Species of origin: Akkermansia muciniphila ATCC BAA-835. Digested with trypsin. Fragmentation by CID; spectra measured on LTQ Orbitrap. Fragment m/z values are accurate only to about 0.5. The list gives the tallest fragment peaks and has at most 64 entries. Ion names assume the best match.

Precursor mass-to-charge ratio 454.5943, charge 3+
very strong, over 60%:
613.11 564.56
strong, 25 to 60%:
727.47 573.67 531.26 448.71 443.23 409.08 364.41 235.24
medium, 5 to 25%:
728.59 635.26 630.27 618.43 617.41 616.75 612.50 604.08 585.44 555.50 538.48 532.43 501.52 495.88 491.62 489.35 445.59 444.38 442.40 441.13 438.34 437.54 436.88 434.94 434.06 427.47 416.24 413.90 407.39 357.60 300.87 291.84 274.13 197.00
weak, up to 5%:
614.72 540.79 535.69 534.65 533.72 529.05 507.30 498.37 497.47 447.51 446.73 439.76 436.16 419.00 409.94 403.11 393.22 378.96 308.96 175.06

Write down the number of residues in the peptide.
Its length is 13 residues.

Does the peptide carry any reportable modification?
Modifications to report: none.

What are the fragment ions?
y1 +R: 175.06
y5: 531.26
y6 +V: 630.27
y7 +P: 727.47
y7 2+: 364.41
y11 2+: 564.56
y12 2+ +P: 613.11
y12 3+: 409.08
b2 +HP: 235.24
b5 +GSQ: 507.30
b6 +K: 635.26
b8 2+ +PV: 416.24
b3-H2O: 274.13
b8-H2O 2+: 407.39
precursor-H2O 3+: 448.71
y5 isotope: 532.43
y7 isotope: 728.59

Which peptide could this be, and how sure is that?
- HPGSQKPVSGVIR (confident)

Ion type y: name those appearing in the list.
y1, y5, y6, y7, y11 and y12.

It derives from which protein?
Glycoside hydrolase family 2 sugar binding (Amuc_0539, B2UP07), residues 833 to 845.